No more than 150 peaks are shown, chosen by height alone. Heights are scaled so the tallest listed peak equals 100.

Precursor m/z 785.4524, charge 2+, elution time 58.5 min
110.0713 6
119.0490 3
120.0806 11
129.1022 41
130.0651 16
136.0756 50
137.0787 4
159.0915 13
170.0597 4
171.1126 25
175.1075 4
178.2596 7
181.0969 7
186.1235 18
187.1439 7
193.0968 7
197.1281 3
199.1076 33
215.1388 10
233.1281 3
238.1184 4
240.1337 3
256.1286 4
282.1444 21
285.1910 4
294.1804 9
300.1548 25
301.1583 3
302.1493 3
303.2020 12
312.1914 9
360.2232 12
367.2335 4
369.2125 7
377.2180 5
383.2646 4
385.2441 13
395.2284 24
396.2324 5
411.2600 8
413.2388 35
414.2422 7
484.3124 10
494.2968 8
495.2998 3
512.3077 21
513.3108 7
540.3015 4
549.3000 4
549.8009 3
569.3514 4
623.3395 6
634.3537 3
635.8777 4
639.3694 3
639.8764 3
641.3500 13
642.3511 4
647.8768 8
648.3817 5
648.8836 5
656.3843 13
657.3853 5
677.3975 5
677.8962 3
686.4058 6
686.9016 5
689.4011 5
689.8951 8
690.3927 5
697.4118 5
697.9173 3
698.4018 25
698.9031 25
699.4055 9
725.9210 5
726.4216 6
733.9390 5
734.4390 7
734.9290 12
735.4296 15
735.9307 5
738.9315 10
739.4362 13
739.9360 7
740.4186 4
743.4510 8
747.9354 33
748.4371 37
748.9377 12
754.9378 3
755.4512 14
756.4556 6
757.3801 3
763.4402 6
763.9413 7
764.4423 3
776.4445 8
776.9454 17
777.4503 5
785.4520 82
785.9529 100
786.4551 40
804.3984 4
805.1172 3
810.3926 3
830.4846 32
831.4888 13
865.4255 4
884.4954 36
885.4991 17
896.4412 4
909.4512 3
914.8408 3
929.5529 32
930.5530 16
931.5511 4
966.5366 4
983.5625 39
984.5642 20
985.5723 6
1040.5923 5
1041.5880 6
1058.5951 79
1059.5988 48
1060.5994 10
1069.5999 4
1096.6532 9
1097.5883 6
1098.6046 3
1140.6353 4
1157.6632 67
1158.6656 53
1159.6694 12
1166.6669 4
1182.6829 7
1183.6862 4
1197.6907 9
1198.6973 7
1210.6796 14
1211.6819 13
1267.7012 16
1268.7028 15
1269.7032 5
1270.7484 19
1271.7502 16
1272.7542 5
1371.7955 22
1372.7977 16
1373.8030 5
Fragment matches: y2+ +VG = 175.1075; y3+ +K = 303.2020; y4+ +G = 360.2232; y7+ +RNL = 743.4510; y8+ +S = 830.4846; y9+ +V = 929.5529; y10+ +E = 1058.5951; y11+ +V = 1157.6632; y12+ +L = 1270.7484; y12++ = 635.8777; y13+ +T = 1371.7955; y13++ = 686.4058; y14++ +P = 734.9290; b2+ +TP = 199.1076; b3+ +T = 300.1548; b4+ +L = 413.2388; b5+ +V = 512.3077; b6+ +E = 641.3500; b7+ +V = 740.4186; b10+ +SRN = 1097.5883; b10++ = 549.3000; b11+ +L = 1210.6796; b12+ +G = 1267.7012; b12++ = 634.3537; b13++ +K = 698.4018; b14++ +V = 747.9354; y3-H2O+ = 285.1910; y7-NH3+ = 726.4216; y10-H2O+ = 1040.5923; y11-NH3+ = 1140.6353; y13-H2O++ = 677.3975; y14-H2O++ = 725.9210; b2-H2O+ = 181.0969; b3-H2O+ = 282.1444; b4-H2O+ = 395.2284; b5-H2O+ = 494.2968; b6-H2O+ = 623.3395; b13-H2O++ = 689.4011; b14-H2O++ = 738.9315; a2+ = 171.1126; a4+ = 385.2441; a5+ = 484.3124; a10+ = 1069.5999; a11+ = 1182.6829; parent-H2O++ = 776.4445; parent-NH3++ = 776.9454; parent++ = 785.4520; int. GK = 186.1235; int. TL-CO = 187.1439; int. TL-H2O = 197.1281; int. TL = 215.1388; int. PTL-H2O = 294.1804; int. PTL = 312.1914; int. PTLV = 411.2600; int. PTLVE = 540.3015; int. PTLVEV = 639.3694; b3+ M+1 = 301.1583; b4-H2O+ M+1 = 396.2324; b4+ M+1 = 414.2422; b5-H2O+ M+1 = 495.2998; b5+ M+1 = 513.3108; b10++ M+1 = 549.8009; b6+ M+1 = 642.3511; y13-H2O++ M+1 = 677.8962; y13++ M+1 = 686.9016; b13++ M+1 = 698.9031; b13++ M+2 = 699.4055; y14++ M+1 = 735.4296; y14++ M+2 = 735.9307; b14-H2O++ M+1 = 739.4362; b14-H2O++ M+2 = 739.9360; b14++ M+1 = 748.4371; b14++ M+2 = 748.9377; parent-NH3++ M+1 = 777.4503; parent++ M+1 = 785.9529; parent++ M+2 = 786.4551; y8+ M+1 = 831.4888; y9+ M+1 = 930.5530; y9+ M+2 = 931.5511; y10-H2O+ M+1 = 1041.5880; y10+ M+1 = 1059.5988; y10+ M+2 = 1060.5994; y11+ M+1 = 1158.6656; y11+ M+2 = 1159.6694; a11+ M+1 = 1183.6862; b11+ M+1 = 1211.6819; b12+ M+1 = 1268.7028; b12+ M+2 = 1269.7032; y12+ M+1 = 1271.7502; y12+ M+2 = 1272.7542; y13+ M+1 = 1372.7977; y13+ M+2 = 1373.8030
Match: TPTLVEVSRNLGKVG (confidence 0.99)
PTMs: none
Elemental formula: C68H120N20O22
Mass error: +1.0 ppm
Intensity explained: 74%
Bonds covered: 13 of 14
From protein: Albumin (ALB, P02768)
Protein positions: 444-458
Species: Homo sapiens

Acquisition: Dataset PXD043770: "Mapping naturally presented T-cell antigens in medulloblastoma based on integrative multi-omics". Taxon: Homo sapiens. Sample details: material: brain tumor tissue; clinical group: medulloblastoma; extract: HLA class II immunoprecipitation (Tü39 and L243). Protease treatment was omitted before the peptides were measured. The spectra come from Orbitrap Fusion Lumos, and fragmentation was by HCD.